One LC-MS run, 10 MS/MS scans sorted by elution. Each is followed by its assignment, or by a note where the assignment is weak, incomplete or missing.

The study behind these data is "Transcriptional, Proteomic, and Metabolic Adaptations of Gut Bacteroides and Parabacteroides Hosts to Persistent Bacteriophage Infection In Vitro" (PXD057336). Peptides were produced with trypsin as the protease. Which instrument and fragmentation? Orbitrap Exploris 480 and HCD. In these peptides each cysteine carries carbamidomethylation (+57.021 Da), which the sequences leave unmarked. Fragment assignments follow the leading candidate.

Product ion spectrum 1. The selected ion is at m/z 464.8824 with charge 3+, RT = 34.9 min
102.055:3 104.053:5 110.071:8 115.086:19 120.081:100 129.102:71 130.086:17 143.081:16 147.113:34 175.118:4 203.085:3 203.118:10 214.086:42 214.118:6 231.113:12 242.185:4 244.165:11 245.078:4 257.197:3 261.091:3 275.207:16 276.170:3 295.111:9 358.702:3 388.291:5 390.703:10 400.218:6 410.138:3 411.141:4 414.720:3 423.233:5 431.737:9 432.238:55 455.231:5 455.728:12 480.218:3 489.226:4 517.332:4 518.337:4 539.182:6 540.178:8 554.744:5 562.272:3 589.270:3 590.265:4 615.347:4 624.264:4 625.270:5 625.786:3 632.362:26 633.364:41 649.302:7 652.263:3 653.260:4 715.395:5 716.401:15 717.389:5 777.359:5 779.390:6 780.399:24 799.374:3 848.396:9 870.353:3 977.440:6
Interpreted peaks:
y1 +R: 175.118
y4 +SHY: 562.272
y5 +S: 649.302
y6 +Q: 777.359
y7 +A: 848.396
y8 +E: 977.440
y8(2+): 489.226
y9(2+) +M: 554.744
y10(2+) +A: 590.265
y11(2+) +A: 625.786
b2 +AA: 143.081
b3 +A: 214.118
y8-18(2+): 480.218
a2: 115.086
Imm-E: 102.055
Imm-M: 104.053
Imm-H: 110.071
Putative peptide: AAAAMEAQSSHYR (confidence 90%)
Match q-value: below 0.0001
Probably co-isolated: FM(ox)DEIKK, charge 2, m/z 463.74; its peaks: y1 147.113, y2 275.207, b2 295.111, y3 388.291, b3 410.138, y4 517.332, b4 539.182, y5 632.362, b5 652.263, y6 779.390

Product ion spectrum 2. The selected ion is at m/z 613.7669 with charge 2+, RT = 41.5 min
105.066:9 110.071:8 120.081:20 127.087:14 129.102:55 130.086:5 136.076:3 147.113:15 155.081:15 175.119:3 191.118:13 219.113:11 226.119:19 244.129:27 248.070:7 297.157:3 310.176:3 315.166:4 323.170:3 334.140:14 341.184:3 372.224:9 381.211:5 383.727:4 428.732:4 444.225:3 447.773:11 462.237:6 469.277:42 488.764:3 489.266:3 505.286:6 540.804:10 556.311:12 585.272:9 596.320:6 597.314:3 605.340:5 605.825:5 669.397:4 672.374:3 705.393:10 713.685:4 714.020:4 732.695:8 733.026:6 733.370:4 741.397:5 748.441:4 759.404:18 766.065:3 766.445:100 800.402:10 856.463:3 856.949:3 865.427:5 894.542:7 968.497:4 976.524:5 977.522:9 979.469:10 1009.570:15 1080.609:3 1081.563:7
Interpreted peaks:
y1 +K: 147.113
y2 +Y: 310.176
y3 +A: 381.211
y6 +PNI: 705.393
y7 +C: 865.427
y8 +N: 979.469
b2 +SC: 248.070
y1-18: 129.102
y1-17: 130.086
Imm-Y: 136.076
Putative peptide: SCNCPNIAYK (confidence 90%)
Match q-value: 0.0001

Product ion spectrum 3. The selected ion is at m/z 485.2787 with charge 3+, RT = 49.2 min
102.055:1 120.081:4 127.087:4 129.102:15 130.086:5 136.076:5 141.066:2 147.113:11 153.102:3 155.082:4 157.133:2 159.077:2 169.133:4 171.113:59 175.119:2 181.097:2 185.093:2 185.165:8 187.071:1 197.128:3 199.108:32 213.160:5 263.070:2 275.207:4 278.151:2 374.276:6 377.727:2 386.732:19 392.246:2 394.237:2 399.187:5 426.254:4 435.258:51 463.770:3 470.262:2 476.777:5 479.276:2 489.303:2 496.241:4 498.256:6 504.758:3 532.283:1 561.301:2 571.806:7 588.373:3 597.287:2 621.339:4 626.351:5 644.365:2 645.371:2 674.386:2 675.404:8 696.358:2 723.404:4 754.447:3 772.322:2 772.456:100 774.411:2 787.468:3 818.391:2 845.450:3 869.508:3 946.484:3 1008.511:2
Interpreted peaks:
y1 +K: 147.113
y7: 818.391
y8 +K: 946.484
y10(2+) +PV: 571.806
y11(2+) +V: 621.339
b2 +IV: 213.160
y1-18: 129.102
y1-17: 130.086
a2: 185.165
prec-18(3+): 479.276
Imm-E: 102.055
Putative peptide: IVVPVKEGENIEK (confidence 90%)
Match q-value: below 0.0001
Probably co-isolated: ADM(ox)LYAEIDRNK, charge 3, m/z 485.57; its peaks: b2 187.071, y4 532.283, y5 645.371, y6 774.411, y7 845.450, y8 1008.511

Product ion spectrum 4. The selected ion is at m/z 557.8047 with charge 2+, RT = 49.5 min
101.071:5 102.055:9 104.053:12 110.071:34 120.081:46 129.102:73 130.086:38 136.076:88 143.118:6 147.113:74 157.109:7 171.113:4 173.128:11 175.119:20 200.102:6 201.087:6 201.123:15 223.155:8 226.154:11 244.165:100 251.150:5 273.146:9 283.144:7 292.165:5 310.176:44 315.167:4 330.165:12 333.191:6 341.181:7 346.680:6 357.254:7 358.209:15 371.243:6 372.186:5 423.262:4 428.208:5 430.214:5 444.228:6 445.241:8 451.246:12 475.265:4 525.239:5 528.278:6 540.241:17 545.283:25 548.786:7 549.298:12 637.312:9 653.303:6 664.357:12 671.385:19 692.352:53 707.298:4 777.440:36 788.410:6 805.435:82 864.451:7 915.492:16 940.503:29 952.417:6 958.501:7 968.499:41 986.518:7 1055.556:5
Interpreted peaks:
y1 +K: 147.113
y2 +Y: 310.176
y3 +L: 423.262
y7: 958.501
b4: 545.283
b4(2+): 273.146
b5 +F: 692.352
b5(2+): 346.680
b6 +L: 805.435
b7 +Y: 968.499
y1-18: 129.102
y1-17: 130.086
y2-18: 292.165
y5-17(2+): 341.181
b6-17: 788.410
a5: 664.357
a6: 777.440
a7: 940.503
prec-17(2+): 549.298
Imm-Q: 101.071
Imm-F: 120.081
Imm-Y: 136.076
Putative peptide: RPYQFLYK (confidence 99%)
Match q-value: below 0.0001

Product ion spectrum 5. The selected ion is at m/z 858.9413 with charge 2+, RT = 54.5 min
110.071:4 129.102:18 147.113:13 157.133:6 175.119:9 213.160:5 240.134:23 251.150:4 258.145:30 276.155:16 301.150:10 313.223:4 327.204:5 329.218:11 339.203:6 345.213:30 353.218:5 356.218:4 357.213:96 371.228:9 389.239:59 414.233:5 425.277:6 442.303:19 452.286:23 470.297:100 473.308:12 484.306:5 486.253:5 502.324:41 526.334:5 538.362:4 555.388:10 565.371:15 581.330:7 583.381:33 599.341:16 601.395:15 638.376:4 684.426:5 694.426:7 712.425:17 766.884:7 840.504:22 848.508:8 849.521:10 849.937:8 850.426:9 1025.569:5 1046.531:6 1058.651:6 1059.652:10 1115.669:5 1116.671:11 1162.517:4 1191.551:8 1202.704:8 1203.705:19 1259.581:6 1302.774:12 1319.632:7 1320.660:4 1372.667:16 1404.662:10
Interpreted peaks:
y1 +K: 147.113
y3 +PT: 345.213
y10: 1191.551
y13 +GGV: 1404.662
b3 +KAI: 313.223
b6 +GGV: 526.334
b12: 1259.581
b13 +I: 1372.667
y1-18: 129.102
y3-18: 327.204
b4-17: 353.218
prec-18(2+): 849.937
prec-17(2+): 850.426
Putative peptide: KAIGGVCLNEGCIPTK (confidence 90%)
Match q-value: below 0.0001
Probably co-isolated: ATGAIVSGPIPLPTHKR, charge 2, m/z 858.00; its peaks: y1 175.119, b4 301.150, b5 414.233, y5 638.376, y7 848.508, y9 1058.651, y10 1115.669, y11 1202.704

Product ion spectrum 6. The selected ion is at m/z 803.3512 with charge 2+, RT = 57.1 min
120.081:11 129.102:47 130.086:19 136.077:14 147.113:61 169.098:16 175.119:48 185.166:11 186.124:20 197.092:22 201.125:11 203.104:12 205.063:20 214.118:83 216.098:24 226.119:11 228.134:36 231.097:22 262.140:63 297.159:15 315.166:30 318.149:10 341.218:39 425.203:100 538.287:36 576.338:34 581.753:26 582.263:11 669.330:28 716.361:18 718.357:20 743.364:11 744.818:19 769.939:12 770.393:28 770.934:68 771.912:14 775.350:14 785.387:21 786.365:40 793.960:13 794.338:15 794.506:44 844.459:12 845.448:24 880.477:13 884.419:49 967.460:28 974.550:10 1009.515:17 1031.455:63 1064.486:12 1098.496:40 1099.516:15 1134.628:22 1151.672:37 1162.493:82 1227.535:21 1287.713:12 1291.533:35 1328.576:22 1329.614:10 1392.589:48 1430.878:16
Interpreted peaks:
y1 +K: 147.113
y2 +D: 262.140
y3 +Y: 425.203
y4 +I: 538.287
y5 +M: 669.330
y7 +NT: 884.419
y8 +M(ox): 1031.455
y9 +M: 1162.493
y9(2+): 581.753
y10 +E: 1291.533
y11 +T: 1392.589
b2 +VN: 214.118
b3 +T: 315.166
y1-18: 129.102
y1-17: 130.086
y8-64: 967.460
y9-64: 1098.496
y10-64: 1227.535
y12-18(2+): 744.818
b2-17: 197.092
b3-18: 297.159
a2: 186.124
int. TE-28: 203.104
int. NT: 216.098
int. TE: 231.097
Imm-Y: 136.077
Putative peptide: VNTEMM(ox)NTMIYDK (confidence 98%)
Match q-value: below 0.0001

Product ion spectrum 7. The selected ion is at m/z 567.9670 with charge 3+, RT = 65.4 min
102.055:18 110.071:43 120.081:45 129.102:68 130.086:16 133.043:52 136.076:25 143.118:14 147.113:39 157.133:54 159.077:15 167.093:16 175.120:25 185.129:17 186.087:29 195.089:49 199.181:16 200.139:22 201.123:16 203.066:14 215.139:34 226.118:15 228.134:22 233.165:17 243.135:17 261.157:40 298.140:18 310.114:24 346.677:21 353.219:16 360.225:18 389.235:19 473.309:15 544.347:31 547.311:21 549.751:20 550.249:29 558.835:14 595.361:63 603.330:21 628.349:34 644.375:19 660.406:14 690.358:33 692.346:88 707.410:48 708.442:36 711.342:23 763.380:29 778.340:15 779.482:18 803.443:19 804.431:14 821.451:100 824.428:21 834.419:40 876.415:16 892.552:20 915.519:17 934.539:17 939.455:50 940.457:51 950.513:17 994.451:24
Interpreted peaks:
y1 +K: 147.113
y6: 692.346
y6(2+): 346.677
y7 +A: 763.380
y8 +A: 834.419
y9 +C: 994.451
b6: 595.361
b7 +I: 708.442
y1-18: 129.102
y1-17: 130.086
y6-64: 628.349
b2-17: 226.118
int. PIAA: 353.219
Imm-C(cam): 133.043
Putative peptide: NKPIAAICAAPMM(ox)LGK (confidence 55%) or NKPIAAICAAPM(ox)MLGK (confidence 35%)
Localization is not certain.

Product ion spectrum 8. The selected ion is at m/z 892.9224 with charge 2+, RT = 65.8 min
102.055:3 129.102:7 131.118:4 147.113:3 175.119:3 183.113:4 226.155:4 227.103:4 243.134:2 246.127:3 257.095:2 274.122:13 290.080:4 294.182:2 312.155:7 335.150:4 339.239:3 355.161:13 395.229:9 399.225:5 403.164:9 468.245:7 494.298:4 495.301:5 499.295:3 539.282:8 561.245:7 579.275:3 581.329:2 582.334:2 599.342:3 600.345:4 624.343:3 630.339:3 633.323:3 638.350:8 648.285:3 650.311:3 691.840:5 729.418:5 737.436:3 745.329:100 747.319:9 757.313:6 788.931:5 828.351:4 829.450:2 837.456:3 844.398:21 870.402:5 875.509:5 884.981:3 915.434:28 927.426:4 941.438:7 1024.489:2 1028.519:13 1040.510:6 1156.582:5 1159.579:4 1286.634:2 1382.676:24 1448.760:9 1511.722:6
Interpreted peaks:
y1 +R: 175.119
y2 +C: 335.150
y4 +PE: 561.245
y6 +PS: 745.329
y7 +V: 844.398
y8 +A: 915.434
y9 +L: 1028.519
y10 +Q: 1156.582
y12 +PE: 1382.676
y12(2+): 691.840
y13 +E: 1511.722
b2 +IC: 274.122
b3 +E: 403.164
b6 +PEQ: 757.313
b7 +L: 870.402
b8 +A: 941.438
b9 +V: 1040.510
a2: 246.127
int. EP: 227.103
int. CE: 290.080
int. PEQ: 355.161
int. PEQL: 468.245
int. PEQLA: 539.282
int. PEQLAV: 638.350
Imm-E: 102.055
Putative peptide: ICEPEQLAVPSPECR (confidence 99%)
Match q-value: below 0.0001

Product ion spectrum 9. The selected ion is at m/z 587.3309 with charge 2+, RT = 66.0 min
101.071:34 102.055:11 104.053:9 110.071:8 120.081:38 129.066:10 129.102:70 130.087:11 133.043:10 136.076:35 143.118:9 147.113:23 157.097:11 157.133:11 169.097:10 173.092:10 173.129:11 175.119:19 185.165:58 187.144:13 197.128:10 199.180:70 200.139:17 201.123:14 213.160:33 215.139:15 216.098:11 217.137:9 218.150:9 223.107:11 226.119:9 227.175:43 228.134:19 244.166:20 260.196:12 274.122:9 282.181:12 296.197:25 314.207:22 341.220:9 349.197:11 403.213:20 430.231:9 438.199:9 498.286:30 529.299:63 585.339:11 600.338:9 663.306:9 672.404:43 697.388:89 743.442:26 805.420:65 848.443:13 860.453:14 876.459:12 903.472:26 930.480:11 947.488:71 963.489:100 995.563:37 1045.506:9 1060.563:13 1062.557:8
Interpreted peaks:
y1 +K: 147.113
y2 +L: 260.196
y5 +PGD: 529.299
y6 +A: 600.338
y7 +P: 697.388
y7(2+): 349.197
y8 +Y: 860.453
y9 +S: 947.488
y10 +L: 1060.563
b2 +IL: 227.175
b3 +S: 314.207
y1-18: 129.102
y1-17: 130.087
b3-18: 296.197
a2: 199.180
int. APG: 226.119
int. PAPGD: 438.199
Imm-Y: 136.076
Putative peptide: ILSYPAPGDLK (confidence 99%)
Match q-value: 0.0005
Probably co-isolated: IVSAPSEGLFR, charge 2, m/z 588.32; its peaks: y1 175.119, b2 213.160, y7 805.420, y8 876.459, y9 963.489, y10 1062.557

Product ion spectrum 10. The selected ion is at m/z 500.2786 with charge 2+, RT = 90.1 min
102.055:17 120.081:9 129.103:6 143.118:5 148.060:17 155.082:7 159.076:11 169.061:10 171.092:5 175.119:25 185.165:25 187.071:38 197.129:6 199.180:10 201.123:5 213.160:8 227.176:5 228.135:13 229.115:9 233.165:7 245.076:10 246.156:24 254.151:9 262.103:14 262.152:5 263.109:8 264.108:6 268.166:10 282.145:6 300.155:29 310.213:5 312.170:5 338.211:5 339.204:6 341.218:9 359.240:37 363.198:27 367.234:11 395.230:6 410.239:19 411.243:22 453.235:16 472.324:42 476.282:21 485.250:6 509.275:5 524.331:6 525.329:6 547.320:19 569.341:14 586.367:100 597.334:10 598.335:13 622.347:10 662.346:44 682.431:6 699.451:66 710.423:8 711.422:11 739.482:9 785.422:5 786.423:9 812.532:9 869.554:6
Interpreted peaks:
y1 +R: 175.119
y2 +S: 262.152
y3 +T: 363.198
y4 +I: 476.282
y5 +A: 547.320
y6 +D: 662.346
b3 +(pyro)-QLI: 338.211
b4 +D: 453.235
a2: 197.129
a3: 310.213
Putative peptide: (pyro)-QLIDAITSR (confidence 99%)
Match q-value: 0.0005